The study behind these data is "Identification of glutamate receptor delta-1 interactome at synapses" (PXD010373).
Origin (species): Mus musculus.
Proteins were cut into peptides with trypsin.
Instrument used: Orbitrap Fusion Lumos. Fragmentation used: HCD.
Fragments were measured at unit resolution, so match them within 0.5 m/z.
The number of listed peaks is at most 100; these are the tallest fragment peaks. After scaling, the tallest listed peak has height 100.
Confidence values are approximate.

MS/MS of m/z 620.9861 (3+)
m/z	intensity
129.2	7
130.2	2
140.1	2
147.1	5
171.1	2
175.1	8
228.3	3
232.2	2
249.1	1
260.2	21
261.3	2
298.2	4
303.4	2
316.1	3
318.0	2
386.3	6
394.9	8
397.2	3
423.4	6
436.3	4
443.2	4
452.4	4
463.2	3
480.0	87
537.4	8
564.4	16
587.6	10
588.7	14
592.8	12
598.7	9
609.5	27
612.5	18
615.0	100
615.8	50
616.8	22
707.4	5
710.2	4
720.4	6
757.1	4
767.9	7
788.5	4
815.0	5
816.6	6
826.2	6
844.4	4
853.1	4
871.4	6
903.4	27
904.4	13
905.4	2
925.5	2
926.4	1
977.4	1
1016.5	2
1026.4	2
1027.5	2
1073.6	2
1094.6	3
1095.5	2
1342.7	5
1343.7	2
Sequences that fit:
#1 QHRPTPADLGPGDTSRR, probability 0.99
Modifications: none | Intensity explained: 33% | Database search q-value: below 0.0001 | Source protein: Centrosomal protein of 170 kDa protein B (Cep170b, Q80U49) | Protein positions: 1004-1020 | Taxon: Mus musculus | Order taken from the database: Q1-R3, P4-D8, G10-R16
Peak annotations: y1 175.1, b4++ or y4++ 260.2, y8++ 423.4, b8-H2O++ 443.2, b8++ 452.4, y9++ 480.0, y12-H2O++ 612.5, y14++ 720.4, b8 903.4, b8 isotope 904.4, b9 1016.5